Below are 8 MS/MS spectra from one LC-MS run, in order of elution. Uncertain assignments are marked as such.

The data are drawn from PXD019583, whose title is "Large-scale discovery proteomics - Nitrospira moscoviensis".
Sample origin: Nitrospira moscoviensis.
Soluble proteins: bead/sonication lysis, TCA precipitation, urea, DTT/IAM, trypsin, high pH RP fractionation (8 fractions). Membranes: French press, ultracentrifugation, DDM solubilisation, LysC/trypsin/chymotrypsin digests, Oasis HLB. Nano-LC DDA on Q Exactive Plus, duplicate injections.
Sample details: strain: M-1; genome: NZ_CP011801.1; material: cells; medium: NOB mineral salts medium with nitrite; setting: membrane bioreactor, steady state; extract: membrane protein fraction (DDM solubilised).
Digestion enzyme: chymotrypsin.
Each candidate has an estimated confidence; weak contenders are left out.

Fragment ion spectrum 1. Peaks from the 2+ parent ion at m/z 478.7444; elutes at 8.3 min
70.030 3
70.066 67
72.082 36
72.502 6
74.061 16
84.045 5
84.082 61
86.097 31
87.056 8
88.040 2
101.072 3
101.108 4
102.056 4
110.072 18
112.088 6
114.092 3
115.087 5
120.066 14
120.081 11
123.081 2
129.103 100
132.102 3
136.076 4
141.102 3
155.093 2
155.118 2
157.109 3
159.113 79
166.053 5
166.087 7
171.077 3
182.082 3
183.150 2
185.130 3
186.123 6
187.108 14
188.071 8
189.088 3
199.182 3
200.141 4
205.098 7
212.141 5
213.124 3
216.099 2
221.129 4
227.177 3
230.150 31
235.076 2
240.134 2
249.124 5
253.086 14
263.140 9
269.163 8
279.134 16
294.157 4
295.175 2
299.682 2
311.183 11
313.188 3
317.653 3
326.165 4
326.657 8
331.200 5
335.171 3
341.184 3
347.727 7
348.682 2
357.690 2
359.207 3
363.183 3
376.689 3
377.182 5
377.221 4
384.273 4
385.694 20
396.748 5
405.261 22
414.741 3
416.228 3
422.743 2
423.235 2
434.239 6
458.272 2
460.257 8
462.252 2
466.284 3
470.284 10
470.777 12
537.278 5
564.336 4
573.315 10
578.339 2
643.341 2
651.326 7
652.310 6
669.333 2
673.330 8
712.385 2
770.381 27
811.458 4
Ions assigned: none made
Ranked matches: unidentified

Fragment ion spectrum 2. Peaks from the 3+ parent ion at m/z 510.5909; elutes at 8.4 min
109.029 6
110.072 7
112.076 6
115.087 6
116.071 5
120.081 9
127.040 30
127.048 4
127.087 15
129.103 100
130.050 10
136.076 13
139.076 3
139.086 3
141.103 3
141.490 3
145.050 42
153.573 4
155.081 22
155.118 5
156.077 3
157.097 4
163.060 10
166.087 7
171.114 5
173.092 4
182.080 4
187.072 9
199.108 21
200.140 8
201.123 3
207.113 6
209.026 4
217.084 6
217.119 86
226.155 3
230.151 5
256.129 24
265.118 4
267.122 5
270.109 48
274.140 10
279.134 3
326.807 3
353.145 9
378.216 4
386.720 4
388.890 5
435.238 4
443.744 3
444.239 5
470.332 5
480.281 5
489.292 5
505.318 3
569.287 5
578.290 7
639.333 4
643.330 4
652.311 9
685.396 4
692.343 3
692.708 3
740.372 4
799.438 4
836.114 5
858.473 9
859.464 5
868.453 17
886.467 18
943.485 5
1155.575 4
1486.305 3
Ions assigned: 199.108 (y(2)-H2O) | 200.140 (b(2)) | 217.119 (y(2)) | 256.129 (y(3)-H2O) | 270.109 (int(PGD)) | 274.140 (y(3)) | 443.744 (b(9)^2) | 569.287 (b(12)-H2O^2) | 578.290 (b(12)^2) | 685.396 (b(6)) | 799.438 (b(8)) | 858.473 (a(9)) | 868.453 (b(9)-H2O) | 886.467 (b(9)) | 1155.575 (b(12))
Ranked matches: {"KAIRSEGGSPGDTGPT": "strong, 90%"}

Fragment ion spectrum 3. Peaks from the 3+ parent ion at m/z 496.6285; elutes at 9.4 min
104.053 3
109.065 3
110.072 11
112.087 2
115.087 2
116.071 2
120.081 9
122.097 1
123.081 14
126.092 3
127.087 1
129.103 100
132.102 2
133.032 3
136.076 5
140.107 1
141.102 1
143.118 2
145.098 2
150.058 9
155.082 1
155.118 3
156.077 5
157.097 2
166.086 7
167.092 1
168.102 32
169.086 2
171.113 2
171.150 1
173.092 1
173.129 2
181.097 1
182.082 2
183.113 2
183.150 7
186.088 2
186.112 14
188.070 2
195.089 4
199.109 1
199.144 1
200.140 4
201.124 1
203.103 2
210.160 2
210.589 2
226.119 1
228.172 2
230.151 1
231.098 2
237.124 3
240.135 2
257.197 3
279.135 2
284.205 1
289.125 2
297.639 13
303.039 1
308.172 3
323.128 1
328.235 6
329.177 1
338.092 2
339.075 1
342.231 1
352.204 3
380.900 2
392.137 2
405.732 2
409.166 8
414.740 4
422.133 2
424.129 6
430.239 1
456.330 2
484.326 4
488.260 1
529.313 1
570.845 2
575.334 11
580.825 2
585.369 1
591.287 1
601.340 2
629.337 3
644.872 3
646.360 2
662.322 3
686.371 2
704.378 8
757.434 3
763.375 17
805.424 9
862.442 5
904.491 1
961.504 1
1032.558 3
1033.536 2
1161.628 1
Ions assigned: 104.053 (immonium M) | 112.087 (immonium R-NH3) | 150.058 (y(1)) | 183.113 (b(2)-NH3) | 200.140 (b(2)) | 328.235 (b(3)) | 342.231 (b(7)^2) | 456.330 (b(4)) | 570.845 (b(11)^2) | 575.334 (y(5)) | 580.825 (y(11)^2) | 644.872 (y(12)^2) | 686.371 (y(6)-H2O) | 704.378 (y(6)) | 805.424 (y(7)) | 904.491 (y(8)) | 961.504 (y(9)) | 1032.558 (y(10))
Ranked matches: {"AKKKAGVTEARVVM": "very strong, 99%"}

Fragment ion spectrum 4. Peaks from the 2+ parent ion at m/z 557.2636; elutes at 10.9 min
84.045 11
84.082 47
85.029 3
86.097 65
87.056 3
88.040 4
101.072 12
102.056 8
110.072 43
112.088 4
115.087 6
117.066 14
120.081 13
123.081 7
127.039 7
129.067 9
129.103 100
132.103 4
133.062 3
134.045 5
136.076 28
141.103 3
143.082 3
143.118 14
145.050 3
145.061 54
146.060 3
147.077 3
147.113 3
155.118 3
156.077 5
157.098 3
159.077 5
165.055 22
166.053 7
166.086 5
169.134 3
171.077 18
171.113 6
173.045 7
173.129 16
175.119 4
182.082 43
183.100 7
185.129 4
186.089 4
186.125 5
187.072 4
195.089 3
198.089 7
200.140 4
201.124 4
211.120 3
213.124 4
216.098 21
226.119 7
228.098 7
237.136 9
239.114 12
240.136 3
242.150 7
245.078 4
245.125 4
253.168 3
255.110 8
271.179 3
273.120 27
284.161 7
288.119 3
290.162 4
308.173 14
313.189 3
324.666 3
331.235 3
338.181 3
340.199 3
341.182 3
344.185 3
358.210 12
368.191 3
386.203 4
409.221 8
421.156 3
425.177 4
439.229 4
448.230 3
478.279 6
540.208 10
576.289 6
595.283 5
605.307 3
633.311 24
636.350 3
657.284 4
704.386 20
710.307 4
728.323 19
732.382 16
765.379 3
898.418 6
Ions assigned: 84.045 (immonium E-H2O) | 86.097 (immonium L/I) | 88.040 (immonium D) | 102.056 (immonium E) | 110.072 (immonium H) | 117.066 (a(2)) | 134.045 (y(1)) | 145.061 (b(2)) | 186.089 (int(GAG)) | 198.089 (b(3)-H2O) | 216.098 (b(3)) | 242.150 (int(AGI)) | 245.078 (y(2)-H2O) | 245.125 (a(4)) | 255.110 (b(4)-H2O) | 273.120 (b(4)) | 288.119 (int(TGE)) | 308.173 (int(AVH)) | 313.189 (int(AGIA)) | 338.181 (b(8)-H2O^2) | 358.210 (a(5)) | 368.191 (b(5)-H2O) | 386.203 (b(5)) | 409.221 (int(AVHT)) | 421.156 (y(4)) | 425.177 (int(HTGE)) | 439.229 (b(6)-H2O) | 540.208 (y(5)-H2O) | 657.284 (y(6)) | 710.307 (y(7)-H2O) | 728.323 (y(7))
Ranked matches: {"SGAGIAVHTGED": "weak, 50%", "SGAGLAVHTGED": "weak, 50%"}

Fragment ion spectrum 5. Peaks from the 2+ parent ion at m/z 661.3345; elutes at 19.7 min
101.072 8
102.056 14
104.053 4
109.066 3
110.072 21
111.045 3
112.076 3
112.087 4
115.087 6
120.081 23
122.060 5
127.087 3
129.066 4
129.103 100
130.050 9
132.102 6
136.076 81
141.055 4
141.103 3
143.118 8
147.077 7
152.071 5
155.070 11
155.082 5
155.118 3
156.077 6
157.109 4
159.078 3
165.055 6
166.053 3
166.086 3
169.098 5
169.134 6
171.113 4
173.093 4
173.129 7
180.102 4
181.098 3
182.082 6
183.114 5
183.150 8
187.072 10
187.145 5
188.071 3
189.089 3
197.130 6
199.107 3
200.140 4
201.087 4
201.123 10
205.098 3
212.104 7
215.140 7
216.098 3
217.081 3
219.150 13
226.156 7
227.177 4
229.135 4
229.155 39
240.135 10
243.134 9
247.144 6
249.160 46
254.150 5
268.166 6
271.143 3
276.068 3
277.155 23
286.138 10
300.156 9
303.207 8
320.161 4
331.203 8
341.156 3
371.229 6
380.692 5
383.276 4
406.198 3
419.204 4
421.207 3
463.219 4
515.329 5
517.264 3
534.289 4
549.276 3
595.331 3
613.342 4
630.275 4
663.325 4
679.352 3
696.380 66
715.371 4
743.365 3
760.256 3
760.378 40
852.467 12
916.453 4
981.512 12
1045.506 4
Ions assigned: 101.072 (immonium Q) | 102.056 (immonium E) | 104.053 (immonium M) | 112.087 (immonium R-NH3) | 136.076 (immonium Y) | 166.053 (y(1)) | 249.160 (a(2)) | 254.150 (int(GVP)) | 277.155 (b(2)) | 286.138 (int(EGV)) | 300.156 (int(LEG)) | 380.692 (y(6)^2) | 406.198 (b(3)) | 463.219 (b(4)) | 549.276 (y(4)) | 595.331 (int(PNVQR)) | 663.325 (y(5)) | 696.380 (y(6)-CH4SO) | 760.378 (y(6)) | 852.467 (y(8)-CH4SO) | 981.512 (y(9)-CH4SO) | 1045.506 (y(9))
Ranked matches: {"YLEGVPNVQRM[+15.9949]": "weak, 60%"}

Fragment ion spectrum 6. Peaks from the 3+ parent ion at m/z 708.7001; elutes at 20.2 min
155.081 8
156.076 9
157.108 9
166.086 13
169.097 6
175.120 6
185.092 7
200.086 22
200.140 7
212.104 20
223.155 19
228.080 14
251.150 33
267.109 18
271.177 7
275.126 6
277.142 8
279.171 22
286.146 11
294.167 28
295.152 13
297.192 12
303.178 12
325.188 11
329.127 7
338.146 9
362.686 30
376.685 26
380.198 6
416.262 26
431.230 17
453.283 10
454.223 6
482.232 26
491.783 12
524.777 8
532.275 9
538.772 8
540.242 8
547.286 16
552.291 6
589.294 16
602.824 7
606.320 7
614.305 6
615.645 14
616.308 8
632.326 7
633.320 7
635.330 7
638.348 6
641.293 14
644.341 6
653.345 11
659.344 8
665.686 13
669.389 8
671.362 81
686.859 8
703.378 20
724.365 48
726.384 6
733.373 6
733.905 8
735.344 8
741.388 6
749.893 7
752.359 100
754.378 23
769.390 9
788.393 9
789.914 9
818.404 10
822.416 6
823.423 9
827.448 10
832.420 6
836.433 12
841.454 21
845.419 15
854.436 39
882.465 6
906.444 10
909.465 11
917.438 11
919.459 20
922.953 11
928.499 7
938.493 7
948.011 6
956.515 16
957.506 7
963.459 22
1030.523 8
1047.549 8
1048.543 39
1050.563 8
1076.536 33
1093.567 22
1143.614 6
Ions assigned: 166.086 (y(1)) | 212.104 (int(PGG)) | 277.142 (b(2)-NH3) | 279.171 (y(2)) | 286.146 (b(5)-H2O^2) | 294.167 (b(2)) | 295.152 (b(5)^2) | 325.188 (int(PGGL)) | 338.146 (int(AEH)) | 376.685 (b(6)^2) | 431.230 (b(3)) | 453.283 (int(PGGLK)) | 482.232 (b(9)^2) | 532.275 (b(4)) | 538.772 (b(10)^2) | 589.294 (b(5)) | 602.824 (b(11)^2) | 616.308 (y(5)) | 644.341 (b(12)-H2O^2) | 653.345 (b(12)^2) | 724.365 (a(6)) | 735.344 (b(6)-NH3) | 752.359 (b(6)) | 789.914 (b(15)^2) | 818.404 (y(7)) | 845.419 (b(16)-H2O^2) | 854.436 (b(16)^2) | 906.444 (b(8)) | 919.459 (y(8)) | 922.953 (b(17)^2) | 963.459 (b(9)) | 1030.523 (y(9)-NH3) | 1047.549 (y(9)) | 1048.543 (a(10)) | 1076.536 (b(10)) | 1143.614 (y(10)-NH3)
Ranked matches: {"RHHTGYPGGLKTTTAEHLF at M+1": "very strong, 99%"}

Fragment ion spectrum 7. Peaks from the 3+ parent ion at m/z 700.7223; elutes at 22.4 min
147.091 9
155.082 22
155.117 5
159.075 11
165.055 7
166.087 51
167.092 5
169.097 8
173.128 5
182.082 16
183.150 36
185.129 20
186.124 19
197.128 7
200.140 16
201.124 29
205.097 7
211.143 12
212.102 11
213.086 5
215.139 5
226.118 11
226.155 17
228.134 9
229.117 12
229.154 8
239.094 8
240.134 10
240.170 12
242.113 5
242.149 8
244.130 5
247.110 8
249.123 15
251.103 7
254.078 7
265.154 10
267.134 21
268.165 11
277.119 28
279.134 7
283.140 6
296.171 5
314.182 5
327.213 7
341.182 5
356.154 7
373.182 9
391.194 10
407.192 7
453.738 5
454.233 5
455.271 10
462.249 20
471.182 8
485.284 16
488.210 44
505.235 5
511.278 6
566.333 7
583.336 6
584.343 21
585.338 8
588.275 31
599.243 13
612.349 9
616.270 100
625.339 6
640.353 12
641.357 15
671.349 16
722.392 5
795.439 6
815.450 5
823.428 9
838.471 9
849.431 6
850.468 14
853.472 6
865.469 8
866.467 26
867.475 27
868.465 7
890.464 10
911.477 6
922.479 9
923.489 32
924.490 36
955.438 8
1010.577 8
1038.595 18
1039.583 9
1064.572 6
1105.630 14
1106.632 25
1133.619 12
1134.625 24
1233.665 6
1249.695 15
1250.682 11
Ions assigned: 166.087 (y(1)) | 169.097 (b(2)-NH3) | 186.124 (b(2)) | 249.123 (y(2)-H2O) | 267.134 (y(2)) | 296.171 (b(3)-H2O) | 314.182 (b(3)) | 511.278 (b(10)-NH3^2) | 625.339 (b(12)^2) | 850.468 (y(8)) | 867.475 (b(17)^2) | 1038.595 (b(10)) | 1249.695 (b(12))
Ranked matches: {"GKQLGPRGLMPNPKTGTVTF at M+1": "strong, 90%"}

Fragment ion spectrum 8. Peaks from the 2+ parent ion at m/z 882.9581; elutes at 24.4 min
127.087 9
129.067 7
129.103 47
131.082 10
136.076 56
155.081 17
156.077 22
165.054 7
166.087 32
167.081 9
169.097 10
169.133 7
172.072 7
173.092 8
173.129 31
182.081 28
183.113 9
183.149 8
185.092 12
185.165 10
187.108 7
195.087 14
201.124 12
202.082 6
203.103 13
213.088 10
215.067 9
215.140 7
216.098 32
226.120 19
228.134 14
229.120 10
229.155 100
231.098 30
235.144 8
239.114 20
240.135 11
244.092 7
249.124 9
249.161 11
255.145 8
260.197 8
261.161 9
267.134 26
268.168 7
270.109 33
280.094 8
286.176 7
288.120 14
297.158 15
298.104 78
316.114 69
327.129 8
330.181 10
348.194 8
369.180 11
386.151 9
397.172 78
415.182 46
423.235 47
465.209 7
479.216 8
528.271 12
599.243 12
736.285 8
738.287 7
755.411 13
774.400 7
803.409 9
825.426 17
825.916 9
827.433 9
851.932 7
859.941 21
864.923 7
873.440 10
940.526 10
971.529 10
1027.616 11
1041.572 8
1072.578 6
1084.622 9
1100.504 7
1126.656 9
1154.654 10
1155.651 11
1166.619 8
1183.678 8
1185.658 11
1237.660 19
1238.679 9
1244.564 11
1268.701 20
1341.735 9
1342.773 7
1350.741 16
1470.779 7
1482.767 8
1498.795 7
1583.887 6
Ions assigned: 166.087 (y(1)) | 215.067 (b(2)) | 249.124 (y(2)-H2O) | 267.134 (y(2)) | 288.120 (a(3)) | 298.104 (b(3)-H2O) | 316.114 (b(3)) | 397.172 (b(4)-H2O) | 415.182 (b(4)) | 479.216 (y(4)-H2O) | 528.271 (b(5)) | 755.411 (b(7)) | 940.526 (b(9)) | 1041.572 (b(10)) | 1126.656 (a(11)) | 1154.654 (b(11)) | 1155.651 (b(11) M+1) | 1166.619 (y(10)) | 1237.660 (y(11)) | 1268.701 (b(12)) | 1350.741 (y(12)) | 1498.795 (b(14))
Ranked matches: {"[+27.9949]-EGTVIARKGTLNTETF": "strong, 90%"}